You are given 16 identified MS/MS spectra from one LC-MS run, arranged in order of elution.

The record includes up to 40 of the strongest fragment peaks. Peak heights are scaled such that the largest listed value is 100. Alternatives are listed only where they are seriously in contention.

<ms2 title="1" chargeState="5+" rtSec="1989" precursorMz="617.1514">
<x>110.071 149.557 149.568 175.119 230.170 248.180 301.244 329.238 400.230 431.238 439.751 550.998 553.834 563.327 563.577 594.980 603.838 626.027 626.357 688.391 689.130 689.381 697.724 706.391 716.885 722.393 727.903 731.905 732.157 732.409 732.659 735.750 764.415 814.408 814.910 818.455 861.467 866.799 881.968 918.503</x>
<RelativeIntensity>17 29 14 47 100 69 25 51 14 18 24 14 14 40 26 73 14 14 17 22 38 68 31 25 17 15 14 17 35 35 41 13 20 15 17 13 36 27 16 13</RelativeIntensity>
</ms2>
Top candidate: [TMT6plex]-VPASQPRPETK[TMT6plex]PESQIPPQRPQR
Estimated probability: 90%
Theoretical neutral mass: 3080.7249 Da
Peak annotations:
- y1, 175.119
- tag ion, 230.170
- a1, 301.244
- b1, 329.238
- y3, 400.230
- y7-NH3^2+, 431.238
- y7^2+, 439.751
- y10^2+, 603.838
- b13^3+, 626.027
- b13^3+ isotope, 626.357
- b15^3+, 697.724
- y16^3+, 706.391
- y12^2+, 716.885
- y6-NH3, 764.415
- y7-NH3, 861.467
- y22^3+, 918.503

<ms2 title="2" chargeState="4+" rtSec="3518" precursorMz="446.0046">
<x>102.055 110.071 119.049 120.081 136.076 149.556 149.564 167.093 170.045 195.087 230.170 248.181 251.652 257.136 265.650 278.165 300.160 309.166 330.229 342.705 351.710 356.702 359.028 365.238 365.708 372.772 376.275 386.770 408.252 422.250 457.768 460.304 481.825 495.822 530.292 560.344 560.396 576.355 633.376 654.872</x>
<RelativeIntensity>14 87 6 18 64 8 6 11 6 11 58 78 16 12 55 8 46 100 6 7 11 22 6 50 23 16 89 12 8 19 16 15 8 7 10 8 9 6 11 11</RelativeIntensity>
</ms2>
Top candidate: [TMT6plex]-YHSLLAAYGEAK[TMT6plex]
Estimated probability: 99%
Theoretical neutral mass: 1779.9925 Da
Peak annotations:
- Imm-E, 102.055
- Imm-H, 110.071
- Imm-Y, 136.076
- tag ion, 230.170
- b2^2+, 265.650
- b3-H2O^2+, 300.160
- b3^2+, 309.166
- b4-H2O^2+, 356.702
- a1, 365.238
- b4^2+, 365.708
- y1, 376.275
- b5^2+, 422.250
- b6^2+, 457.768
- b2, 530.292
- y3, 576.355
- y4, 633.376

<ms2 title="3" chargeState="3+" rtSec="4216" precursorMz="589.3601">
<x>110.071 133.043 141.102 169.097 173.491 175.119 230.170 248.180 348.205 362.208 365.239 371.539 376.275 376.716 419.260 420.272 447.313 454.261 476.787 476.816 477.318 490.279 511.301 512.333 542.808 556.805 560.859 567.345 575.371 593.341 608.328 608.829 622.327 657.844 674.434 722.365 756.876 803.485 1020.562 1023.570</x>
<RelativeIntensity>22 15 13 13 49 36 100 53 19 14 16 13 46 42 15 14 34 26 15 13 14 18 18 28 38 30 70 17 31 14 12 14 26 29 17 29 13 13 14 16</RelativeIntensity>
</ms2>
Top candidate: [TMT6plex]-SHIQGINLVQAK[TMT6plex]
Estimated probability: 99%
Theoretical neutral mass: 1765.0616 Da
Peak annotations:
- Imm-H, 110.071
- tag ion, 230.170
- b4^2+, 348.205
- y1, 376.275
- b5^2+, 376.716
- y2, 447.313
- b2, 454.261
- b7^2+, 490.279
- b3, 567.345
- y3, 575.371
- y4, 674.434

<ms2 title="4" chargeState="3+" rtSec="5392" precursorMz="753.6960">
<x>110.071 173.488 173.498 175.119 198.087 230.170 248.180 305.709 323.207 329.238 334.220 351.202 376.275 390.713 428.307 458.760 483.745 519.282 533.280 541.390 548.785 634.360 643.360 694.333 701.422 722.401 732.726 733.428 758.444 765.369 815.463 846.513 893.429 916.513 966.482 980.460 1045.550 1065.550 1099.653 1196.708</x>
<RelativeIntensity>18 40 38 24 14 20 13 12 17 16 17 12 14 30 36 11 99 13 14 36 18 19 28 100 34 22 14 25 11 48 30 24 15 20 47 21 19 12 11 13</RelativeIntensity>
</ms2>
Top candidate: [TMT6plex]-VVLC[Carbamidomethyl]GGTESM[Oxidation]SQAPYC[Carbamidomethyl]VR
Estimated probability: 99%
Theoretical neutral mass: 2258.0697 Da
Peak annotations:
- y1, 175.119
- tag ion, 230.170
- b1, 329.238
- b2, 428.307
- b3, 541.390
- y5, 694.333
- b4, 701.422
- b5, 758.444
- y6, 765.369
- b6, 815.463
- y7, 893.429
- b7, 916.513
- y8, 980.460
- b8, 1045.550
Probably co-isolated: [TMT6plex]-AGVGEHADVPGPVIVEEK[TMT6plex] (3+), giving y1 376.275, y3 634.360, b5 643.360, y4 733.428, y5 846.513, b8 966.482, b9 1065.550, y8 1099.653, y9 1196.708

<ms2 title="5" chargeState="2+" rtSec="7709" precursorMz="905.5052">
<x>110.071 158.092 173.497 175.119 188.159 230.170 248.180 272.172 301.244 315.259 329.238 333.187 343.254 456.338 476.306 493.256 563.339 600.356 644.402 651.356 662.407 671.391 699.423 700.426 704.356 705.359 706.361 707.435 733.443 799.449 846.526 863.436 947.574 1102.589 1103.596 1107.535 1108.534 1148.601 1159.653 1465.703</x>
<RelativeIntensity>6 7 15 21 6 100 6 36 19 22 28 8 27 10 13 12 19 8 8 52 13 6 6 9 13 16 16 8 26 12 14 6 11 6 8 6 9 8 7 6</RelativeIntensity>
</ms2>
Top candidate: [TMT6plex]-VFSVAITPDHLEPR
Estimated probability: 99%
Theoretical neutral mass: 1808.9988 Da
Peak annotations:
- Imm-H, 110.071
- y1-NH3, 158.092
- y1, 175.119
- tag ion, 230.170
- y2, 272.172
- a1, 301.244
- b1, 329.238
- b2, 476.306
- b3, 563.339
- b4-H2O, 644.402
- y5, 651.356
- b4, 662.407
- b5, 733.443
- b6, 846.526
- y7, 863.436
- b7, 947.574
- y10, 1148.601
- b9, 1159.653

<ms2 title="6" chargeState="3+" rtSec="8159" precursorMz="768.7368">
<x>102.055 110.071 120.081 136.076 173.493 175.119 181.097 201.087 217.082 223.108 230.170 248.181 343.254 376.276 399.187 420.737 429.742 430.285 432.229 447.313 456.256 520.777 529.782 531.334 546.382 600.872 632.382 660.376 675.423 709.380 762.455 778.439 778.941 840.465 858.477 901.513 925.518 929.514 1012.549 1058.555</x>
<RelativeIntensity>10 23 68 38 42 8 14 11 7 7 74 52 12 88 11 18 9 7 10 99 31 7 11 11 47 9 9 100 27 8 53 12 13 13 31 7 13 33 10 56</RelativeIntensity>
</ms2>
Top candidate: [TMT6plex]-LSTEPTAEFSSYSEVAK[TMT6plex]
Estimated probability: 99%
Theoretical neutral mass: 2303.1939 Da
Peak annotations:
- Imm-E, 102.055
- Imm-F, 120.081
- Imm-Y, 136.076
- internal-AE, 201.087
- internal-SE, 217.082
- tag ion, 230.170
- b1, 343.254
- y1, 376.276
- internal-EPTA, 399.187
- b2, 430.285
- y2, 447.313
- b3, 531.334
- y3, 546.382
- a4, 632.382
- b4, 660.376
- y4, 675.423
- y5, 762.455
- b6-H2O, 840.465
- b6, 858.477
- a7, 901.513
- y6, 925.518
- b7, 929.514
- y7, 1012.549
- b8, 1058.555

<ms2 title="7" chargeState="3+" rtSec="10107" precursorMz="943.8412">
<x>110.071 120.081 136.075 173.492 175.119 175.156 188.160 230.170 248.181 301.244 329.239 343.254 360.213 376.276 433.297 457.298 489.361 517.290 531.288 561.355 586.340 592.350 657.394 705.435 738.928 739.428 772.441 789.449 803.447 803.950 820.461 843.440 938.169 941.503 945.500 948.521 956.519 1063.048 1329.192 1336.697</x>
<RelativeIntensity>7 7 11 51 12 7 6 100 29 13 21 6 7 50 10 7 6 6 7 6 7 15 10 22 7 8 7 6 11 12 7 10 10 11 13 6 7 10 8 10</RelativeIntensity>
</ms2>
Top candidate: [TMT6plex]-VQEQELK[TMT6plex]YEFEQDLSEK[TMT6plex]
Estimated probability: 99%
Theoretical neutral mass: 2828.5052 Da
Peak annotations:
- Imm-F, 120.081
- Imm-Y, 136.075
- tag ion, 230.170
- a1, 301.244
- b1, 329.239
- y1, 376.276
- b2, 457.298
- b3, 586.340
- y3, 592.350
- b7^2+, 657.394
- y4, 705.435
- b8^2+, 738.928
- b8^2+ isotope, 739.428
- b9^2+, 803.447
- b9^2+ isotope, 803.950
- y5, 820.461
- b5, 843.440
- prec-NH3^3+, 938.169
- b11^2+, 941.503
- y6, 948.521
- b6, 956.519
- b13^2+, 1063.048

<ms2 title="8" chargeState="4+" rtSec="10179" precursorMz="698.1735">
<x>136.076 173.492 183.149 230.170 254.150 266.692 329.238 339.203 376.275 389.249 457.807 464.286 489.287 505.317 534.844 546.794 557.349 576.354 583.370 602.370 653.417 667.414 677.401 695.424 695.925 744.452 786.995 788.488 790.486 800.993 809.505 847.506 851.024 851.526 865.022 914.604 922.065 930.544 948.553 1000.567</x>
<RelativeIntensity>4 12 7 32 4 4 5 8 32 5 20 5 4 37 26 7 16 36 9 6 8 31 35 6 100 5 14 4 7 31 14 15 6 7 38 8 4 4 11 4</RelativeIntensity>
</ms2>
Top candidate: [TMT6plex]-VLDK[TMT6plex]PGPPAGPLQITGLTAEK[TMT6plex]
Estimated probability: 99%
Theoretical neutral mass: 2788.6671 Da
Peak annotations:
- tag ion, 230.170
- b1, 329.238
- y4^2+, 339.203
- y1, 376.275
- b4^2+, 457.807
- y2, 505.317
- b6^2+, 534.844
- b3, 557.349
- y3, 576.354
- b7^2+, 583.370
- b9^2+, 667.414
- y4, 677.401
- b10^2+, 695.925
- b11^2+, 744.452
- y5, 790.486
- b12^2+, 800.993
- y6, 847.506
- b13^2+, 865.022
- b4, 914.604
- y7-H2O, 930.544
- y7, 948.553

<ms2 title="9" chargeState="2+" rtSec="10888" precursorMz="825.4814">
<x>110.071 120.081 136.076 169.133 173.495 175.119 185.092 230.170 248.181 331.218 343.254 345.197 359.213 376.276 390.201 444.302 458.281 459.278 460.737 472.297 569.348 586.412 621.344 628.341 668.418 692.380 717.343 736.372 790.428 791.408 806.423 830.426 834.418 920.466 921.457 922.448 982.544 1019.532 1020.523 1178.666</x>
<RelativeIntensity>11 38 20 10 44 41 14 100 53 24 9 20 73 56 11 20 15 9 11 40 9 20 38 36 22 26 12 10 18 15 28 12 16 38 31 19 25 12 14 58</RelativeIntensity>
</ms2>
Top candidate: [TMT6plex]-EIPVPVQPSWLR
Estimated probability: 90%
Theoretical neutral mass: 1648.9504 Da
Peak annotations:
- y1, 175.119
- tag ion, 230.170
- a1, 331.218
- b1, 359.213
- a2, 444.302
- b2, 472.297
- b3, 569.348
- b4, 668.418
- y8, 982.544
- y10, 1178.666

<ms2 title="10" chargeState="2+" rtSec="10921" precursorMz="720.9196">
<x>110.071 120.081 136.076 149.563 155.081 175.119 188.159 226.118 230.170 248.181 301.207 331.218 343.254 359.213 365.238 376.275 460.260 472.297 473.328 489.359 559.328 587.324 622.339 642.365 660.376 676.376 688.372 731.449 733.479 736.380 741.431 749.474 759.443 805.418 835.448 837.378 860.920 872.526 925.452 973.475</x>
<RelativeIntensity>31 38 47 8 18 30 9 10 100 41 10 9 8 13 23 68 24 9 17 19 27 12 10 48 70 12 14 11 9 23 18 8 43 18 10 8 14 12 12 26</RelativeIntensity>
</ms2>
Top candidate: [TMT6plex]-AFEMPFIK[TMT6plex]
Estimated probability: 85%
Theoretical neutral mass: 1439.8252 Da
Peak annotations:
- Imm-F, 120.081
- tag ion, 230.170
- b1, 301.207
- y1, 376.275
- y2, 489.359
- y4, 733.479
- b5, 805.418

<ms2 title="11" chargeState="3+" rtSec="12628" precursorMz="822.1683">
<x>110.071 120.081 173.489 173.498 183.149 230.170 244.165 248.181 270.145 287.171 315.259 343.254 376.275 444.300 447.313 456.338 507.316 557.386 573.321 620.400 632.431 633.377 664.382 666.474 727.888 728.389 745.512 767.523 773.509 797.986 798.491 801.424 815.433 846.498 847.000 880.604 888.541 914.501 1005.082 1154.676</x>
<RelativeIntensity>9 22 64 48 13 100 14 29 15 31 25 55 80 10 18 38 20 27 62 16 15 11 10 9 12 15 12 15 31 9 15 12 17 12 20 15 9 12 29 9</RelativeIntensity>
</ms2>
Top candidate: [TMT6plex]-LLPLVNDEALIRDVAQVK[TMT6plex]
Estimated probability: 90%
Theoretical neutral mass: 2463.4830 Da
Peak annotations:
- tag ion, 230.170
- a1, 315.259
- b1, 343.254
- y1, 376.275
- b2, 456.338
- b4, 666.474
- y5, 773.509
- b13^2+, 846.498
- b13^2+ isotope, 847.000
- y6, 888.541
- y16^2+, 1005.082

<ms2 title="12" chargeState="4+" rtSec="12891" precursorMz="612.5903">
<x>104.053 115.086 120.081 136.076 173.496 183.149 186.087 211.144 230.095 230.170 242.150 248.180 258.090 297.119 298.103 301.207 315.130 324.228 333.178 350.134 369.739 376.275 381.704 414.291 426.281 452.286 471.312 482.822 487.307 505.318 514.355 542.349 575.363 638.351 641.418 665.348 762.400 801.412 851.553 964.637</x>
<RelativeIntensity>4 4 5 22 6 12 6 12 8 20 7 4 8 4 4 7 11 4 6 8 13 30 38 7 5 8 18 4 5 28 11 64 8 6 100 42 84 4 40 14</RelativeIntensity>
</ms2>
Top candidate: [TMT6plex]-AIGAVPLIQGEYMIPC[Carbamidomethyl]EK[TMT6plex]
Estimated probability: 99%
Theoretical neutral mass: 2446.3370 Da
Peak annotations:
- Imm-M, 104.053
- Imm-Y, 136.076
- internal-PL-CO, 183.149
- internal-QG, 186.087
- internal-PL, 211.144
- internal-PC[Carbamidomethyl]-CO, 230.095
- tag ion, 230.170
- internal-IQ, 242.150
- internal-PC[Carbamidomethyl], 258.090
- internal-QGE-H2O, 297.119
- b1, 301.207
- internal-QGE, 315.130
- internal-PLI, 324.228
- y3^2+, 333.178
- internal-GEY, 350.134
- y1, 376.275
- y4^2+, 381.704
- b2, 414.291
- internal-PLIQ, 452.286
- b3, 471.312
- y2-H2O, 487.307
- y2, 505.318
- a4, 514.355
- b4, 542.349
- internal-PLIQGE, 638.351
- b5, 641.418
- y3, 665.348
- y4, 762.400
- b7, 851.553
- b8, 964.637

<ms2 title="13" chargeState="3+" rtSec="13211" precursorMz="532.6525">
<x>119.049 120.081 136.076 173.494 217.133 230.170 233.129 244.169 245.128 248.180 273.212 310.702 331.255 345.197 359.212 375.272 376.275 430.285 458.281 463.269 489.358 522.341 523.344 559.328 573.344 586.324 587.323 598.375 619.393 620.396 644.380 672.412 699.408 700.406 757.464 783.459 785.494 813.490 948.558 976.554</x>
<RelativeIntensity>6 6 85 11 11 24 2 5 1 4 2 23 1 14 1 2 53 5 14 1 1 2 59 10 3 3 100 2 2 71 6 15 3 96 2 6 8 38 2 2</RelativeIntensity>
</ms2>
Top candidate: [TMT6plex]-DLELLYPFK[TMT6plex]
Estimated probability: 99%
Theoretical neutral mass: 1594.9376 Da
Peak annotations:
- Imm-F, 120.081
- Imm-Y, 136.076
- internal-PF-CO, 217.133
- tag ion, 230.170
- internal-PF, 245.128
- y3^2+, 310.702
- b1, 345.197
- y1, 376.275
- a2, 430.285
- b2, 458.281
- y2, 523.344
- a3, 559.328
- b3, 587.323
- y3, 620.396
- a4, 672.412
- b4, 700.406
- y4, 783.459
- a5, 785.494
- b5, 813.490
- a6, 948.558
- b6, 976.554

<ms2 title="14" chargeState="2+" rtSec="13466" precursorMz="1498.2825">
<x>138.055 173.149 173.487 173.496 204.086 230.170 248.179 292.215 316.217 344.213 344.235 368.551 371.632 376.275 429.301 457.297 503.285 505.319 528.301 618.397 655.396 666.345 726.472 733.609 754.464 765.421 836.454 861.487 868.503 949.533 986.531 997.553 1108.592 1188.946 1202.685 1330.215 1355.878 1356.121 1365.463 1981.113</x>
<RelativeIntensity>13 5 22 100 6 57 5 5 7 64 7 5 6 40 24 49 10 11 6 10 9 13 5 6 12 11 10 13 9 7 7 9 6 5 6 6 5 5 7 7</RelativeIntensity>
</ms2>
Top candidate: [TMT6plex]-NIPTVNENLENYYLEVNELEK[TMT6plex]
Estimated probability: 99%
Theoretical neutral mass: 2994.5592 Da
Peak annotations:
- tag ion, 230.170
- a1, 316.217
- b1, 344.213
- y1, 376.275
- a2, 429.301
- b2, 457.297
- y2, 505.319
- y3, 618.397
- b4, 655.396
- a5, 726.472
- b5, 754.464
- y5, 861.487
- b6, 868.503
- b7, 997.553
- y8, 1202.685

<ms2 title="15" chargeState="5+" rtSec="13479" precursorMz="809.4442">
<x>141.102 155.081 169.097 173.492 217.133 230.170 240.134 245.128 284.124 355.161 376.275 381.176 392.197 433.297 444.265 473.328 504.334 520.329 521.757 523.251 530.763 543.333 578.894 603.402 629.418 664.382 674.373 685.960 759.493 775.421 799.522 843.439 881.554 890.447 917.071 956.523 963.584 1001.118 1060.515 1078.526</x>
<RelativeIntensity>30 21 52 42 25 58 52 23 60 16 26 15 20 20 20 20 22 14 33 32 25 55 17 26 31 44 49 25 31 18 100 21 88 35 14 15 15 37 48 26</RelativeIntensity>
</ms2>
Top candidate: [TMT6plex]-DVVMTDTSIAEEPAAPGEPAAPFFITK[TMT6plex]PVVQK[TMT6plex]
Estimated probability: 99%
Theoretical neutral mass: 4042.1945 Da
Peak annotations:
- internal-PA-CO, 141.102
- internal-PG, 155.081
- internal-PA, 169.097
- internal-PF-CO, 217.133
- tag ion, 230.170
- internal-PAA, 240.134
- internal-PF, 245.128
- internal-PGE, 284.124
- internal-APGE, 355.161
- y1, 376.275
- internal-PGEP, 381.176
- internal-PFF, 392.197
- b2, 444.265
- y2, 504.334
- internal-PAAPGE, 523.251
- b3, 543.333
- y6^2+, 578.894
- y3, 603.402
- y7^2+, 629.418
- b4, 674.373
- y8^2+, 685.960
- y9^2+, 759.493
- b5, 775.421
- y5, 799.522
- y11^2+, 881.554
- b6, 890.447
- y12^2+, 917.071
- internal-PFFITK[TMT6plex], 963.584
- y14^2+, 1001.118
- b8-H2O, 1060.515
- b8, 1078.526

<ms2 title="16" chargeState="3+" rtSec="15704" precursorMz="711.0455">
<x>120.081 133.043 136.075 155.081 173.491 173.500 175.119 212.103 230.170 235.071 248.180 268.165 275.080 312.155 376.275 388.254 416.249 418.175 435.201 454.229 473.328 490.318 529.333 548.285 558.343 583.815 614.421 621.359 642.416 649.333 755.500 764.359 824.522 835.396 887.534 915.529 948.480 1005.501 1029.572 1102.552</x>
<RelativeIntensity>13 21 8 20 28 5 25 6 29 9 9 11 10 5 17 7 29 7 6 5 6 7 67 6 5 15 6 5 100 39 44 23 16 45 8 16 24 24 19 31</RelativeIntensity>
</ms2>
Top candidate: [TMT6plex]-WLLLC[Carbamidomethyl]NPGLADTIMER
Estimated probability: 99%
Theoretical neutral mass: 2130.1169 Da
Peak annotations:
- Imm-C(cam), 133.043
- internal-PG, 155.081
- y1, 175.119
- internal-NP, 212.103
- tag ion, 230.170
- internal-PGL, 268.165
- internal-C[Carbamidomethyl]N, 275.080
- a1, 388.254
- b1, 416.249
- y3-NH3, 418.175
- y3, 435.201
- internal-PGLAD, 454.229
- b2, 529.333
- y4, 548.285
- a3, 614.421
- b3, 642.416
- y5, 649.333
- b4, 755.500
- y6, 764.359
- y7, 835.396
- a5, 887.534
- b5, 915.529
- y8, 948.480
- y9, 1005.501
- b6, 1029.572
- y10, 1102.552

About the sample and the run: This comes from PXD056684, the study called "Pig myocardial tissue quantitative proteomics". Source organism: Sus scrofa domesticus. Recorded for this sample: strain: Large White; material: myocardial tissue. For digestion, trypsin was used. Instrument = Orbitrap Fusion; fragmentation = HCD.